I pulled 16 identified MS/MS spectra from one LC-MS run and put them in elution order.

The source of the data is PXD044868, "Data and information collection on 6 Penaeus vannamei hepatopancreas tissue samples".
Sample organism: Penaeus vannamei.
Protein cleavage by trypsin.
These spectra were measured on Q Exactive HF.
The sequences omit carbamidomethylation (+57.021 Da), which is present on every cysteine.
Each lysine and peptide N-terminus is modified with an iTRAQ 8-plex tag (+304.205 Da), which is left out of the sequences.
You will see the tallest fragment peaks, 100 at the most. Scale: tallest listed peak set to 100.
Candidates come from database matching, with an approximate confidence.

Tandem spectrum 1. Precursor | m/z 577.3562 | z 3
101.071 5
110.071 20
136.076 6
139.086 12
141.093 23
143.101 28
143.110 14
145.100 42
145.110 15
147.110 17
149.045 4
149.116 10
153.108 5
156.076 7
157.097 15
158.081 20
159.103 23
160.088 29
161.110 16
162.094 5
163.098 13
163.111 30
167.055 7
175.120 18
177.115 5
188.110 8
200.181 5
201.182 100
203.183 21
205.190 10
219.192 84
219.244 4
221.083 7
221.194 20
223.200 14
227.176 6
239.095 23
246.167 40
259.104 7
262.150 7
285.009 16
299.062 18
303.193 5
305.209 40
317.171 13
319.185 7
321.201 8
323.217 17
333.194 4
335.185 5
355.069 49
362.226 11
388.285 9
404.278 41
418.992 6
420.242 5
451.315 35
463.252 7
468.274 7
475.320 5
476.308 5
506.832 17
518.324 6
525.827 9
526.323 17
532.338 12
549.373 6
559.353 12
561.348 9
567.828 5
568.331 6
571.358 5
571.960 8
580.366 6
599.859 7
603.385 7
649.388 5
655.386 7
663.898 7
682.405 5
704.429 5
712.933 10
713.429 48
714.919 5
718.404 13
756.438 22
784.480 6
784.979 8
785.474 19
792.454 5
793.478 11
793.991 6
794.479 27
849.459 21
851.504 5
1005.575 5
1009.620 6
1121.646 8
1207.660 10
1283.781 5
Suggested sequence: VQADKEK [90%]
Molecular formula: C55[13C]21H132N19[15N]3O22
From protein: Ribosome biogenesis regulatory protein (C7M84_024492, A0A3R7PTQ1)
Fragment assignments: 451.315: y1 +K; 580.366: y2 +E; 506.832: y3^2 +K; 599.859: y5^2 +AD; 663.898: y6^2 +Q; 404.278: b1 +V; 532.338: b2 +Q; 603.385: b3 +A; 718.404: b4 +D; 655.386: y6-NH3^2; 571.358: parent-H2O^3; 101.071: Imm-Q

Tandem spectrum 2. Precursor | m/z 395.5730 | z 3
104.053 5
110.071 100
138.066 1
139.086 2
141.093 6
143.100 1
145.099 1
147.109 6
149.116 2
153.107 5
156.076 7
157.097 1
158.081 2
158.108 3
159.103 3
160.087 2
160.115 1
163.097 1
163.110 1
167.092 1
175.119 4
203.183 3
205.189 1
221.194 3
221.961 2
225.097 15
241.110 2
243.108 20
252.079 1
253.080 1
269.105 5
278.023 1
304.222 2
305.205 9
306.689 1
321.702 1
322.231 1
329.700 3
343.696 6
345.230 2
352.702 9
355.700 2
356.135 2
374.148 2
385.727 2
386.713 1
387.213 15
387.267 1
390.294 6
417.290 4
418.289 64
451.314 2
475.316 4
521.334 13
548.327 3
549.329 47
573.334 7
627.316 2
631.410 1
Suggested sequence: IGHGEVIR [90%]
Molecular formula: C45[13C]7H89N16[15N]O14
From protein: peptidylprolyl isomerase (C7M84_024016, A0A3R7MHN6)
Fragment assignments: 175.119: y1 +R; 387.267: y3 +VI; 573.334: y5 +GE; 355.700: y6^2 +H; 418.289: b1 +I; 475.316: b2 +G; 306.689: b3^2 +H; 390.294: a1; 110.071: Imm-H

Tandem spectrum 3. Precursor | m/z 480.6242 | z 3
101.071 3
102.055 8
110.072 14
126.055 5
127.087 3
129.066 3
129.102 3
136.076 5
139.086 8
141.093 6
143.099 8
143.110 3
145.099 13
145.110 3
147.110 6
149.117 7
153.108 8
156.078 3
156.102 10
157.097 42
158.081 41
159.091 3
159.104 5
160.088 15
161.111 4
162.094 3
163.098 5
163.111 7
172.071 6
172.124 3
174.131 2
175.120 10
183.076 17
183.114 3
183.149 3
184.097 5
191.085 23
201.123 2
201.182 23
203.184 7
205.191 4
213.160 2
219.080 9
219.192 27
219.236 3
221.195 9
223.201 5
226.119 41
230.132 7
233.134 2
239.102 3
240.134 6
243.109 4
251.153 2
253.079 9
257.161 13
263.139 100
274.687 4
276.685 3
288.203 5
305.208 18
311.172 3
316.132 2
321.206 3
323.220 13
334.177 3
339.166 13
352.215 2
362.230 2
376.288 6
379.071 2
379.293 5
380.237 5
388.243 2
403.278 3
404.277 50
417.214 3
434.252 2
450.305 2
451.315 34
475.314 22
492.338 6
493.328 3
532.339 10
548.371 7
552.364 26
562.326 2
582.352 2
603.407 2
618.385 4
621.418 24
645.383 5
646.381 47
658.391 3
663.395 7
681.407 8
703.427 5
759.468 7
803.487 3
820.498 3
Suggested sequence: VAGNLETK [99%]
Molecular formula: C49[13C]14H110N16[15N]2O19
From protein: Voltage-dependent anion-selective channel (C7M84_004204, A0A423TL51)
Fragment assignments: 451.315: y1 +K; 552.364: y2 +T; 276.685: y2^2; 681.407: y3 +E; 404.277: b1 +V; 475.314: b2 +A; 532.339: b3 +G; 646.381: b4 +N; 759.468: b5 +L; 663.395: y3-H2O; 376.288: a1; 618.385: a4; 243.109: internal AGN; 102.055: Imm-E

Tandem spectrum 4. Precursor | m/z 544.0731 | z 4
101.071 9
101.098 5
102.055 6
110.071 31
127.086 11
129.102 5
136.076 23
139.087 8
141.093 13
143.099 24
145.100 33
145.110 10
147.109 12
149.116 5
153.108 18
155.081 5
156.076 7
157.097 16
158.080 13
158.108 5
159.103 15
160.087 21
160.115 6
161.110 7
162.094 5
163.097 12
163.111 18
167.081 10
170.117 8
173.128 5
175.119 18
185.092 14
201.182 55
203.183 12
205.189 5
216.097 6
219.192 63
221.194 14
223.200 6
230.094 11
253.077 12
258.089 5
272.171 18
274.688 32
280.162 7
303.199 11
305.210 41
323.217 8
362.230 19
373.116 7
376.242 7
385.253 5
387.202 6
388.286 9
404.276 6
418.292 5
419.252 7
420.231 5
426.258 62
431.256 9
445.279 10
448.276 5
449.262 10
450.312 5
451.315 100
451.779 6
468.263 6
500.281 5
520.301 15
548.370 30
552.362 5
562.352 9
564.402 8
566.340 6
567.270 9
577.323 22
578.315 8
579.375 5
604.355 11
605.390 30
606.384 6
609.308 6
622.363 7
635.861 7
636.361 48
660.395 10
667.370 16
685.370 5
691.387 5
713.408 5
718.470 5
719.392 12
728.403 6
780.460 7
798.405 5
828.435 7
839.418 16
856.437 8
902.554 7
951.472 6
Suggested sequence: GSQFDKPSIGPK [99%]
Molecular formula: C77[13C]21H161N24[15N]3O27
From protein: Transgelin (C7M84_013682, A0A423U9T8)
Fragment assignments: 451.315: y1 +K; 548.370: y2 +P; 274.688: y2^2; 605.390: y3 +G; 303.199: y3^2; 718.470: y4 +I; 902.554: y6 +PS; 451.779: y6^2; 362.230: b1 +G; 449.262: b2 +S; 577.323: b3 +Q; 839.418: b5 +FD; 636.361: b6^2 +K; 728.403: b8^2 +PS; 431.256: b2-H2O; 719.392: b8-H2O^2; 101.071: Imm-Q; 305.210: cleaved tag

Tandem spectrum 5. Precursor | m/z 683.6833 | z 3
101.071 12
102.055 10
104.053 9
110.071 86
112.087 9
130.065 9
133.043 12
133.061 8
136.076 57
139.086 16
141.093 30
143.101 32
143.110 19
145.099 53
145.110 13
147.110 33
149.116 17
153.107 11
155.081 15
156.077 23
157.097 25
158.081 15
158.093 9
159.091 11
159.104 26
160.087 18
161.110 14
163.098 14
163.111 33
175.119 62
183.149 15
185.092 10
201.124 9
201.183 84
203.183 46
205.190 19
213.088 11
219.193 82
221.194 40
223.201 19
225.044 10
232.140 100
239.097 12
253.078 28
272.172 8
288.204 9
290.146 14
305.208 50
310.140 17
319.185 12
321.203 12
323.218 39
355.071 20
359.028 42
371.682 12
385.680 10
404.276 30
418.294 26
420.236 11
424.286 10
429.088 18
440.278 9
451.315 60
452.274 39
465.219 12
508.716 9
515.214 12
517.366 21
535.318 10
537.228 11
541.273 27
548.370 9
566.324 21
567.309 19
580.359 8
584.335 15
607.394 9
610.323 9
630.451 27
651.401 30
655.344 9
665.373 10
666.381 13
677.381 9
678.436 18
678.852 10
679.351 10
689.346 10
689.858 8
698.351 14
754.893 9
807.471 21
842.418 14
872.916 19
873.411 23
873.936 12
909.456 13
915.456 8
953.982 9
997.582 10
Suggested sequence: WSDRDGLSSSLPPDGR [90%]
Molecular formula: C80[13C]7H137N26[15N]O30
From protein: Putative acidic repeat-containing protein-like (C7M84_002002, A0A3R7MKN9)
Fragment assignments: 175.119: y1 +R; 232.140: y2 +G; 541.273: y5 +PPD; 915.456: y9; 678.852: y13^2; 698.351: b10^2; 754.893: b11^2 +L; 909.456: b14^2 +PPD; 158.093: y1-NH3; 689.346: b10-H2O^2; 112.087: Imm-R-NH3; 159.091: Imm-W; 679.351: y13^2+i

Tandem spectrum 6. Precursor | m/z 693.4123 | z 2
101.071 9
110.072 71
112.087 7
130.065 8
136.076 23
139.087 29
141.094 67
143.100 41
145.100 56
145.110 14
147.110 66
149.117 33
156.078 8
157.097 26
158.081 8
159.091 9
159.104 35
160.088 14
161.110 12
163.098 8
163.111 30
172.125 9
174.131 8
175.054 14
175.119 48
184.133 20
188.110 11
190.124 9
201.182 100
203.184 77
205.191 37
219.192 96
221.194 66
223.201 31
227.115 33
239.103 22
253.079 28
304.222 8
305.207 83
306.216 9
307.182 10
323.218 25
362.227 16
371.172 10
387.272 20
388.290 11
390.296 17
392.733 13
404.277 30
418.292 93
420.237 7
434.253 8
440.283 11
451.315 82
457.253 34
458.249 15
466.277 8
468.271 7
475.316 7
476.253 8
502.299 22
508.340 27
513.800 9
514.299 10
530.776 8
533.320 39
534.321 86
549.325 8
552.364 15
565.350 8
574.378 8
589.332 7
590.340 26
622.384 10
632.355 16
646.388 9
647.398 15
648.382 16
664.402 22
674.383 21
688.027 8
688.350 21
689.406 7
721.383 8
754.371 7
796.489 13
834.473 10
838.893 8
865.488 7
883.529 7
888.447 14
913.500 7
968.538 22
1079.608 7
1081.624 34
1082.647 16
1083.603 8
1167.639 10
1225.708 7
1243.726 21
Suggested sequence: IGDMITK [90%]
Molecular formula: C47[13C]14H108N14[15N]2O17S
Fragment assignments: 451.315: y1 +K; 552.364: y2 +T; 796.489: y4 +MI; 968.538: y6 +GD; 418.292: b1 +I; 475.316: b2 +G; 590.340: b3 +D; 721.383: b4 +M; 834.473: b5 +I; 476.253: y6-NH3^2; 390.296: a1

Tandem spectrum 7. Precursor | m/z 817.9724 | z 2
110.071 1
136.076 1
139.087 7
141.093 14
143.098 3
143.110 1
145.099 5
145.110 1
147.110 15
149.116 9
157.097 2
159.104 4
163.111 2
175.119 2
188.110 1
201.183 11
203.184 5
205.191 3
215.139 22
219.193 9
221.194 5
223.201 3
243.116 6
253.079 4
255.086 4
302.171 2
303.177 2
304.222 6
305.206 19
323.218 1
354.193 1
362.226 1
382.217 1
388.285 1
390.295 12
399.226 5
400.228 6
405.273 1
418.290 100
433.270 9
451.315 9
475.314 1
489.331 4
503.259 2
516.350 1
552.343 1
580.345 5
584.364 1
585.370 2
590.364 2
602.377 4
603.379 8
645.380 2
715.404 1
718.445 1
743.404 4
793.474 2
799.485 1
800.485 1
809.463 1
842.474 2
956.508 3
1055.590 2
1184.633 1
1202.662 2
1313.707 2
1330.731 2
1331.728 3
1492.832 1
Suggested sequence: QFYVNVEK [90%]
Molecular formula: C62[13C]14H119N17[15N]2O20
Fragment assignments: 451.315: y1 +K; 793.474: y4 +NVE; 1202.662: y7 +FYV; 433.270: b1 +Q; 580.345: b2 +F; 743.404: b3 +Y; 842.474: b4 +V; 956.508: b5 +N; 1055.590: b6 +V; 1184.633: b7 +E; 405.273: a1; 552.343: a2; 715.404: a3; 809.463: parent-NH3^2; 136.076: Imm-Y

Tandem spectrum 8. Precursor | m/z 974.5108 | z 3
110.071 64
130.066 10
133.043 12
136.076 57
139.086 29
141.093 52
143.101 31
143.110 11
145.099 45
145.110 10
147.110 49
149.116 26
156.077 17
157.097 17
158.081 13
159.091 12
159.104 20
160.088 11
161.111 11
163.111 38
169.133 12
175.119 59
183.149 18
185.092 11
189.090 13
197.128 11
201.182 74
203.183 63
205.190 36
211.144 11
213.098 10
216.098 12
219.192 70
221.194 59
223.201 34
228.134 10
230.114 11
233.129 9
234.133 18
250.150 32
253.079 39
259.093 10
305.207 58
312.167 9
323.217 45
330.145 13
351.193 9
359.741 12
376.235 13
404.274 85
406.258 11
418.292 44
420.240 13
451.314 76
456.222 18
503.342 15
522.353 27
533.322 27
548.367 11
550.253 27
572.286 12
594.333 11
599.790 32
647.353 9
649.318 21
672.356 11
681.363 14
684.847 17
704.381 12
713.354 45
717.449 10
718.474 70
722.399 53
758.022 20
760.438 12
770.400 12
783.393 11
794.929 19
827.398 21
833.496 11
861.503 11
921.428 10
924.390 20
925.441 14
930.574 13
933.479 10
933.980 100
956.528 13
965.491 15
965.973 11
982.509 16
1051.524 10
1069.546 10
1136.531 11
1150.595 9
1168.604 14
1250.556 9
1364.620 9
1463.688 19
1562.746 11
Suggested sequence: TSTQPYSVNSLYDLNTDPVAK [99%]
Molecular formula: C115[13C]14H205N31[15N]2O43
From protein: Putative arrestin domain-containing protein 3-like (C7M84_013594, A0A3R7NW26)
Fragment assignments: 451.314: y1 +K; 522.353: y2 +A; 718.474: y4 +PV; 359.741: y4^2; 833.496: y5 +D; 406.258: b1 +T; 594.333: b3 +ST; 722.399: b4 +Q; 982.509: b6 +PY; 1069.546: b7 +S; 1168.604: b8 +V; 704.381: b4-H2O; 965.491: b6-NH3; 1051.524: b7-H2O; 1150.595: b8-H2O; 136.076: Imm-Y

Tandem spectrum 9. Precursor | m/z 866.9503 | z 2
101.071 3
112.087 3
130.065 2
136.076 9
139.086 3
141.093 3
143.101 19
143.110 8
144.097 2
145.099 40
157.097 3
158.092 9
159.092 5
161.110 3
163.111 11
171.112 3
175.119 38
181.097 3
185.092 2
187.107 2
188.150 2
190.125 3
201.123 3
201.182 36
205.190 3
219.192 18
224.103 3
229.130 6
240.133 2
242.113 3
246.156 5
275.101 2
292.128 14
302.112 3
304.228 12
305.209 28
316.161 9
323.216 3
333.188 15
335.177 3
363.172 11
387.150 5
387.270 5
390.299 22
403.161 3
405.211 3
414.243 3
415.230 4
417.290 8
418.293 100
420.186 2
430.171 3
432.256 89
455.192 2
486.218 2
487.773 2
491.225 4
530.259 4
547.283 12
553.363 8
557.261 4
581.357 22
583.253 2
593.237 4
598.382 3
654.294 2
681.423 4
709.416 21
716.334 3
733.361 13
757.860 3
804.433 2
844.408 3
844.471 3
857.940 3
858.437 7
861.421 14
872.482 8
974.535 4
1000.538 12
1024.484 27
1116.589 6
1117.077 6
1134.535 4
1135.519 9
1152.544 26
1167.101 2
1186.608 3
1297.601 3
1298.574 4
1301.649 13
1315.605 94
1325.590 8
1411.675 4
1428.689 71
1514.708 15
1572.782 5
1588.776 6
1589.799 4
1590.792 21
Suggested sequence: IYQYQWDVSAR [99%]
Molecular formula: C73[13C]7H117N20[15N]O22
From protein: Tetraspanin-like protein CD9 (C7M84_013026, A0A423SX81)
Fragment assignments: 175.119: y1 +R; 246.156: y2 +A; 333.188: y3 +S; 432.256: y4 +V; 547.283: y5 +D; 733.361: y6 +W; 861.421: y7 +Q; 1024.484: y8 +Y; 1152.544: y9 +Q; 1315.605: y10 +Y; 418.293: b1 +I; 581.357: b2 +Y; 709.416: b3 +Q; 872.482: b4 +Y; 1000.538: b5 +Q; 1186.608: b6 +W; 1301.649: b7 +D; 158.092: y1-NH3; 229.130: y2-NH3; 316.161: y3-NH3; 414.243: y4-H2O; 415.230: y4-NH3; 530.259: y5-NH3; 716.334: y6-NH3; 1134.535: y9-H2O; 1135.519: y9-NH3; 1297.601: y10-H2O; 1298.574: y10-NH3; 390.299: a1; 553.363: a2; 681.423: a3; 857.940: parent-H2O^2; 858.437: parent-NH3^2; 187.107: internal VS; 292.128: internal YQ; 302.112: internal WD; 420.186: internal QYQ; 430.171: internal QWD; 455.192: internal YQY; 583.253: internal YQYQ; 593.237: internal YQWD; 101.071: Imm-Q; 112.087: Imm-R-NH3; 136.076: Imm-Y; 159.092: Imm-W

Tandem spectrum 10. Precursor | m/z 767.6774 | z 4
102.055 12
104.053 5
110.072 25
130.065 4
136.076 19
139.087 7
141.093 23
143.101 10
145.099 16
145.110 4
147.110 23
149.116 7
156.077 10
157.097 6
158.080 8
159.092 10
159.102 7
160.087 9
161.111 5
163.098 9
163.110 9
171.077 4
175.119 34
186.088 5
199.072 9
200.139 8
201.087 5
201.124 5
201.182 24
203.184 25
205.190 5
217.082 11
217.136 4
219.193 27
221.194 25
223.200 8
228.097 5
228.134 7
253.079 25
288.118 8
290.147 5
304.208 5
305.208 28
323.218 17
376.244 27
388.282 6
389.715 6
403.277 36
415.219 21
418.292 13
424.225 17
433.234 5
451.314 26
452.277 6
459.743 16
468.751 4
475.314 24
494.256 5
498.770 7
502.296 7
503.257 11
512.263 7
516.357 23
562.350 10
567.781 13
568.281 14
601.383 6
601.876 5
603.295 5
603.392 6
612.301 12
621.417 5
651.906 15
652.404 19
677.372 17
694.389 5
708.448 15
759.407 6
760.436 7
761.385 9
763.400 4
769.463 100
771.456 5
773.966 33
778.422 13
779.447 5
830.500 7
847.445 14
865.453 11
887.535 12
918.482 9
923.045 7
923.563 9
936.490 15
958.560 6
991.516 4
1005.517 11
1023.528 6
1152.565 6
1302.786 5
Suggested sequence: AASDTSVSEAANIMITKPGIVIDR [99%]
Molecular formula: C118[13C]14H227N35[15N]2O43S
From protein: Uncharacterized protein (C7M84_002119, A0A3R7MDS9)
Fragment assignments: 175.119: y1 +R; 290.147: y2 +D; 502.296: y4 +VI; 769.463: y7 +PGI; 601.383: y8^2 +K; 1302.786: y9 +T; 651.906: y9^2; 708.448: y10^2 +I; 773.966: y11^2 +M; 830.500: y12^2 +I; 887.535: y13^2 +N; 923.045: y14^2 +A; 958.560: y15^2 +A; 376.244: b1 +A; 936.490: b7; 1023.528: b8 +S; 1152.565: b9 +E; 918.482: b7-H2O; 1005.517: b8-H2O; 288.118: internal SEA; 102.055: Imm-E; 104.053: Imm-M; 652.404: y9^2+i

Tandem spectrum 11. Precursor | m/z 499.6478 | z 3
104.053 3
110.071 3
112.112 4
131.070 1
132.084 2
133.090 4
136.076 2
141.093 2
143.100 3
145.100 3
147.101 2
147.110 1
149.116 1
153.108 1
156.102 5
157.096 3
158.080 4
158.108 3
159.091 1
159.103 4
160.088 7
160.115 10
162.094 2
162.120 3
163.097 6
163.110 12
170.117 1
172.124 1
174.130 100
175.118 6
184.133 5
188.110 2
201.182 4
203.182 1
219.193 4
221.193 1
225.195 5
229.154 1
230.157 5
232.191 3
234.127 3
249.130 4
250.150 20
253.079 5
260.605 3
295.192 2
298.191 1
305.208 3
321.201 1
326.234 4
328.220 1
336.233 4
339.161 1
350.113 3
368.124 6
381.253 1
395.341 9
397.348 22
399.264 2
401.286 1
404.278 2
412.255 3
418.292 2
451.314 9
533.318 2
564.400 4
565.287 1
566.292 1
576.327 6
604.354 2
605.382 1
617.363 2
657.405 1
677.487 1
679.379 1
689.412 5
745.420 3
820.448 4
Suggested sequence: VGDIMIIK [90%]
Molecular formula: C54[13C]14H121N15[15N]2O17S
From protein: Purine nucleoside phosphorylase (C7M84_015687, A0A3R7M3L2)
Fragment assignments: 451.314: y1 +K; 564.400: y2 +I; 677.487: y3 +I; 404.278: b1 +V; 576.327: b3 +GD; 689.412: b4 +I; 820.448: b5 +M; 104.053: Imm-M

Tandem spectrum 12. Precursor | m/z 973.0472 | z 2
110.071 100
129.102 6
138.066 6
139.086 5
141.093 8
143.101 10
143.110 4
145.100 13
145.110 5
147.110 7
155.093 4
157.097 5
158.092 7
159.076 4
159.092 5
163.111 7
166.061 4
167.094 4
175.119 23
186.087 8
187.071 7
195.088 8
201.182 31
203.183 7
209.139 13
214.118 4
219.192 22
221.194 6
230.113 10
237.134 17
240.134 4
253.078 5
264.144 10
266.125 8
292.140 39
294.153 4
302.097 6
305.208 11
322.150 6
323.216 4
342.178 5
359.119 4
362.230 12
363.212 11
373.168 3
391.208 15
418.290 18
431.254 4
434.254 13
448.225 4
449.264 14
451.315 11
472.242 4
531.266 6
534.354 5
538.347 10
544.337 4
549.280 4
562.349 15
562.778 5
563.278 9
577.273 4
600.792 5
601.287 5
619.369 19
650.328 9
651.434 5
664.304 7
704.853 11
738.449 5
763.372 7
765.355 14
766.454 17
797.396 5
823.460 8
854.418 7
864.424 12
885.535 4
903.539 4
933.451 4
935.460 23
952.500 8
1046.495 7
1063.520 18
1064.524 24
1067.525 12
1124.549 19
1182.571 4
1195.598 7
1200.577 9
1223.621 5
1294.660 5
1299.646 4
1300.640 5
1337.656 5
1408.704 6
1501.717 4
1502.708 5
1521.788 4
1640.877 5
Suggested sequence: EESFGPIMVISK [90%]
Molecular formula: C74[13C]14H145N19[15N]2O25S
From protein: 10-formyltetrahydrofolate dehydrogenase (C7M84_014802, A0A3R7PD39)
Fragment assignments: 451.315: y1 +K; 538.347: y2 +S; 651.434: y3 +I; 434.254: b1 +E; 650.328: b3 +ES; 797.396: b4 +F; 854.418: b5 +G; 1195.598: b8 +PIM; 1294.660: b9 +V; 933.451: b6-H2O

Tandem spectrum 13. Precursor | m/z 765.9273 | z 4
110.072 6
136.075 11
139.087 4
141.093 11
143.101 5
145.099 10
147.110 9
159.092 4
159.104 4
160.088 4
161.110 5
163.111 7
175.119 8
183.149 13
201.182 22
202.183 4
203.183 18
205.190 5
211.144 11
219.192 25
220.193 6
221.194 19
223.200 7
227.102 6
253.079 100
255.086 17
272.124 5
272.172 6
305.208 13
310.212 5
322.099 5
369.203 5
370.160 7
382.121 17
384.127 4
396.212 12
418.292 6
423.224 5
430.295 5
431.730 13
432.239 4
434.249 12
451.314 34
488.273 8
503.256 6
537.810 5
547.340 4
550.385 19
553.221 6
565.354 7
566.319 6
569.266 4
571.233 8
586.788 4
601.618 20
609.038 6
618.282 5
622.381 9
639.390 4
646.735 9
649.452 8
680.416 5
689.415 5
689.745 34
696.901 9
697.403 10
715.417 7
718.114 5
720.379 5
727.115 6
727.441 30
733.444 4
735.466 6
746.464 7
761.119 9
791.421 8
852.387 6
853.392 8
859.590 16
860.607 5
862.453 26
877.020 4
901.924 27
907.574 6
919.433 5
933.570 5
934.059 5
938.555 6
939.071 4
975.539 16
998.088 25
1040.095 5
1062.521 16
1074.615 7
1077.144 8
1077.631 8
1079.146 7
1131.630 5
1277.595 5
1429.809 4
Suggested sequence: SQAEAAIVGMNGVVPEGGTEPLVVK [90%]
Molecular formula: C120[13C]14H226N34[15N]2O42S
Fragment assignments: 451.314: y1 +K; 550.385: y2 +V; 649.452: y3 +V; 859.590: y5 +PL; 430.295: y5^2; 1429.809: y11; 715.417: y11^2; 720.379: b4; 791.421: b5 +A; 862.453: b6 +A; 975.539: b7 +I; 1074.615: b8 +V; 1131.630: b9 +G

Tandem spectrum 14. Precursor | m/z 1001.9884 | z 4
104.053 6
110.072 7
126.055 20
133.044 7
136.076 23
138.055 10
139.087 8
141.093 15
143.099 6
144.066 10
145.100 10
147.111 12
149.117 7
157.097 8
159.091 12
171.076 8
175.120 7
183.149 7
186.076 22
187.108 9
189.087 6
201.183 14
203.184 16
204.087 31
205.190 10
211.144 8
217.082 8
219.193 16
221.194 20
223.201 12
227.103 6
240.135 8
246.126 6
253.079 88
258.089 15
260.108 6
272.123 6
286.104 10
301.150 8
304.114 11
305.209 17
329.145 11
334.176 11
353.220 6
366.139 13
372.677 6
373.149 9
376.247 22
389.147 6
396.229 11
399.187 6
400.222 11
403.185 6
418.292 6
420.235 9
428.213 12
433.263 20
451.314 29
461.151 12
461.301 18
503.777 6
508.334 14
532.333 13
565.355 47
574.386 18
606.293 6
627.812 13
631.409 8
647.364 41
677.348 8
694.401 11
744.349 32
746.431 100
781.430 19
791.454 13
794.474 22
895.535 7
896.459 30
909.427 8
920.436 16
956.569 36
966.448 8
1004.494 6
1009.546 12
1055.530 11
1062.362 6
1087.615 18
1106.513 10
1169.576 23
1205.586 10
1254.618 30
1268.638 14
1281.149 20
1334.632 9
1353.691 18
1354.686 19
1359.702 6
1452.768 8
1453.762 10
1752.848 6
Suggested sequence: QVDVPIMTNDDCDAVYGIVGNGVVCIDSEGGK [90%]
Molecular formula: C155[13C]14H274N44[15N]2O59S3
From protein: Chymotrypsin BII (P36178)
Fragment assignments: 451.314: y1 +K; 508.334: y2 +G; 565.355: y3 +G; 694.401: y4 +E; 781.430: y5 +S; 896.459: y6 +D; 1009.546: y7 +I; 1169.576: y8 +C; 1268.638: y9 +V; 433.263: b1 +Q; 532.333: b2 +V; 647.364: b3 +D; 746.431: b4 +V; 956.569: b6 +PI; 1087.615: b7 +M; 1055.530: y18-NH3^2; 334.176: internal AVY; 389.147: internal CID; 104.053: Imm-M; 133.044: Imm-C(cam); 136.076: Imm-Y; 305.209: cleaved tag

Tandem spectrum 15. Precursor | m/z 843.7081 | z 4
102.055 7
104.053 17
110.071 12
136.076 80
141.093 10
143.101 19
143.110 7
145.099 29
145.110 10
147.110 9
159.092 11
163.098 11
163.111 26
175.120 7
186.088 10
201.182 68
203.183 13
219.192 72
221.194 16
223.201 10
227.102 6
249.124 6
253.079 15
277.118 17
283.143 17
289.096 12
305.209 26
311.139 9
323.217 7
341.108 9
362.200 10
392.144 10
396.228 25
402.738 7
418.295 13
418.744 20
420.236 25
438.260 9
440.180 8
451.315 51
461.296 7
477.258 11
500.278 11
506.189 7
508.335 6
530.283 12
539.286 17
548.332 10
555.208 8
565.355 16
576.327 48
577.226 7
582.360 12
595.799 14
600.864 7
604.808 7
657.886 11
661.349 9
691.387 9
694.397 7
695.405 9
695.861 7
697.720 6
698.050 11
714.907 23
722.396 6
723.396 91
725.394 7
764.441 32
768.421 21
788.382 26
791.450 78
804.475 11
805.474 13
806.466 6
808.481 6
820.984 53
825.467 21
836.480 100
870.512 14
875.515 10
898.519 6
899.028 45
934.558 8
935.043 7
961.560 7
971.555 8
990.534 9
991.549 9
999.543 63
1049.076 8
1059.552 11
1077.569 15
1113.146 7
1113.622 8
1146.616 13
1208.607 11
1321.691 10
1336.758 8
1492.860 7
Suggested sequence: DGVFIYFEDNAGVIVNNKGEMK [99%]
Molecular formula: C131[13C]21H239N36[15N]3O44S
From protein: Large ribosomal subunit protein uL14 (C7M84_003874, A0A423TLX9)
Fragment assignments: 451.315: y1 +K; 582.360: y2 +M; 768.421: y4 +GE; 600.864: y5^2 +K; 657.886: y6^2 +N; 714.907: y7^2 +N; 764.441: y8^2 +V; 820.984: y9^2 +I; 870.512: y10^2 +V; 899.028: y11^2 +G; 1049.076: y14^2 +DNA; 420.236: b1 +D; 477.258: b2 +G; 576.327: b3 +V; 723.396: b4 +F; 836.480: b5 +I; 999.543: b6 +Y; 1146.616: b7 +F; 548.332: a3; 695.405: a4; 808.481: a5; 971.555: a6; 186.088: internal NA; 249.124: internal FE-CO; 277.118: internal FE; 283.143: internal YF-CO; 311.139: internal YF; 392.144: internal FED; 440.180: internal YFE; 506.189: internal FEDN; 555.208: internal YFED; 102.055: Imm-E; 104.053: Imm-M; 136.076: Imm-Y

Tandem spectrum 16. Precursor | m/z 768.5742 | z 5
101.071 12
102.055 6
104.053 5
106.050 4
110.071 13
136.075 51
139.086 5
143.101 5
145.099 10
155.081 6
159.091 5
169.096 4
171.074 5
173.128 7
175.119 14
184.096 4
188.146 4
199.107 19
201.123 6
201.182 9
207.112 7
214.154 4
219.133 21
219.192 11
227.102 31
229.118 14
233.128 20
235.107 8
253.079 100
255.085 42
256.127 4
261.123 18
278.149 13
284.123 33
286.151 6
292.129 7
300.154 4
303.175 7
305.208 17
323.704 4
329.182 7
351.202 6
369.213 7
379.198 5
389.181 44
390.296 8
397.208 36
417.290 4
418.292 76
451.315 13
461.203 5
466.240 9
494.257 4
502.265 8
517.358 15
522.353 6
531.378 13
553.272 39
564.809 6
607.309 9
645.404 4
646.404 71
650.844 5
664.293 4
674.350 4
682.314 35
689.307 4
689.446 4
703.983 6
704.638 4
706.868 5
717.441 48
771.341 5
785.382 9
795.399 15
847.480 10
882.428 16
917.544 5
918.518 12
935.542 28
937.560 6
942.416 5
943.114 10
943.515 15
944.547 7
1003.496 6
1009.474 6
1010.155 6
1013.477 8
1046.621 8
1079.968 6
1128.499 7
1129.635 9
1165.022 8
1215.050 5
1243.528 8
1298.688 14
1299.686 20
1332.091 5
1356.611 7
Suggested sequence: ILDAPEYASFVGIHEHDHFLDDM[Oxidation]SLEAYQR [90%]
Molecular formula: C165[13C]7H252N43[15N]O54S
From protein: DUF885 domain-containing protein (C7M84_006195, A0A423TFI1)
Fragment assignments: 175.119: y1 +R; 303.175: y2 +Q; 466.240: y3 +Y; 1013.477: y8; 1128.499: y9 +D; 1243.528: y10 +D; 1356.611: y11 +L; 1079.968: y17^2; 1165.022: y19^2 +GI; 418.292: b1 +I; 531.378: b2 +L; 646.404: b3 +D; 717.441: b4 +A; 286.151: y2-NH3; 390.296: a1; 689.446: a4; 284.123: internal DAP; 300.154: internal LDA; 397.208: internal LDAP; 461.203: internal APEY; 101.071: Imm-Q; 102.055: Imm-E; 104.053: Imm-M; 110.071: Imm-H; 136.075: Imm-Y